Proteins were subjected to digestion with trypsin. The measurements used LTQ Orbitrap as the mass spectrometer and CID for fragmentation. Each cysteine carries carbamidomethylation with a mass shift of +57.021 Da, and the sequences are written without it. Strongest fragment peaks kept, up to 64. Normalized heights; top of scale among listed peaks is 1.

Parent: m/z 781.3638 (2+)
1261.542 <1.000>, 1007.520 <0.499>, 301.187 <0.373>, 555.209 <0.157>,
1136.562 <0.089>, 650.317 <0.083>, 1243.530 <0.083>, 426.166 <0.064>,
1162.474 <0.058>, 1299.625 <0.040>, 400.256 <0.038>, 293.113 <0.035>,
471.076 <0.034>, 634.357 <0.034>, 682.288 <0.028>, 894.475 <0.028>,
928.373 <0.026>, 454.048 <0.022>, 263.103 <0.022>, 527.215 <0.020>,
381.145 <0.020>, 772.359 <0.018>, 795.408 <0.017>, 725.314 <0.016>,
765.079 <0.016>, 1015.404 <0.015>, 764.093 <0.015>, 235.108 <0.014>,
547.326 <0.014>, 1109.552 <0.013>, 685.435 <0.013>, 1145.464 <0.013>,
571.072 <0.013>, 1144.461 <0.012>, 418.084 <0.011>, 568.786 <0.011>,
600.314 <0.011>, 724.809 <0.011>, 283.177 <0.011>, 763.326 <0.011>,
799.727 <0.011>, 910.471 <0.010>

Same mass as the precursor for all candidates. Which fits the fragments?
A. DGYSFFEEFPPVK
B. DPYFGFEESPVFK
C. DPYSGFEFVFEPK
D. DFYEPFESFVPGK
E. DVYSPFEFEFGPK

D

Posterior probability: 99%
Fragment matches: a2 = 235.108 | b2 = 263.103 | y3-H2O = 283.177 | YE internal = 293.113 | y3 = 301.187 | y4 = 400.256 | b3 = 426.166 | a4 = 527.215 | y5 = 547.326 | b4 = 555.209 | y10 2+ = 568.786 | y6 = 634.357 | y11 2+ = 650.317 | parent-H2O 2+ = 772.359 | y8 = 910.471 | b7 = 928.373 | y9 = 1007.520 | b8 = 1015.404 | y10 = 1136.562 | b9-H2O = 1144.461 | b9-H2O isotope = 1145.464 | b9 = 1162.474 | b10-H2O = 1243.530 | b10 = 1261.542 | y11 = 1299.625